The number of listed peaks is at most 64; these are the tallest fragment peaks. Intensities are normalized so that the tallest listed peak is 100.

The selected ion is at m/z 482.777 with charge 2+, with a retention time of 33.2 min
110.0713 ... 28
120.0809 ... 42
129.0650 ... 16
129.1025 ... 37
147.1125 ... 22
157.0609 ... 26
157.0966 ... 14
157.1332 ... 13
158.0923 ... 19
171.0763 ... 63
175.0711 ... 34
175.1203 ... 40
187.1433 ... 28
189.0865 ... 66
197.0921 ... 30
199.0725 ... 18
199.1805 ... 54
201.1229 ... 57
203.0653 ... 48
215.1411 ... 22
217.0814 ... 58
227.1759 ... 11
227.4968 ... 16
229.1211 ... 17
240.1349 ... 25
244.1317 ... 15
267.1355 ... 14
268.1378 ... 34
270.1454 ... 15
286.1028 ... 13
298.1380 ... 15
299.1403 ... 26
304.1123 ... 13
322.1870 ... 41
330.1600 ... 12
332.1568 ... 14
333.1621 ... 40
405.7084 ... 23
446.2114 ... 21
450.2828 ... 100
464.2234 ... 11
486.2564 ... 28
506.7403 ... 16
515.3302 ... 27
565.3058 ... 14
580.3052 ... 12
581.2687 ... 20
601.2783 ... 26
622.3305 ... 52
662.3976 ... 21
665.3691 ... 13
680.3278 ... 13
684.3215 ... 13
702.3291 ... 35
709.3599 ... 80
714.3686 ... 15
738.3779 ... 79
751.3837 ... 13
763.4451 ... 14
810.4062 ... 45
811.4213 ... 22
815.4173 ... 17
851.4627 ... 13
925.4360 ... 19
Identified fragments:
y1 +R 175.12
y4 +YLE 580.31
y6 +SA 738.38
y7 +L 851.46
b2 +LL 227.18
y1-17 158.09
a2 199.18
Interpretation: LLSAYLER
Assignment confidence: high, 90%
Modified residues: none
Calculated monoisotopic mass: 963.5389 Da
Share of listed intensity explained: 13%
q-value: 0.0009
Protein's organism: Bos taurus
Neutral mass: 963.539 Da
Residues whose order the peaks leave open: S3-A4, Y5-E7
Probable co-eluting peptide: SDTFINLR, charge 2, m/z 483.26; its peaks: b2 203.07, b3 304.11, y4 515.33, y5 662.40, y6 763.45

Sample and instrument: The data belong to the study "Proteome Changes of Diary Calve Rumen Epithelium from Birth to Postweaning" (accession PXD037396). This one is from Bos taurus. Conditions of this sample: strain: Holstein; material: rumen epithelium. Proteins were digested with trypsin. Precursors were fragmented using HCD; instrument: Q Exactive HF.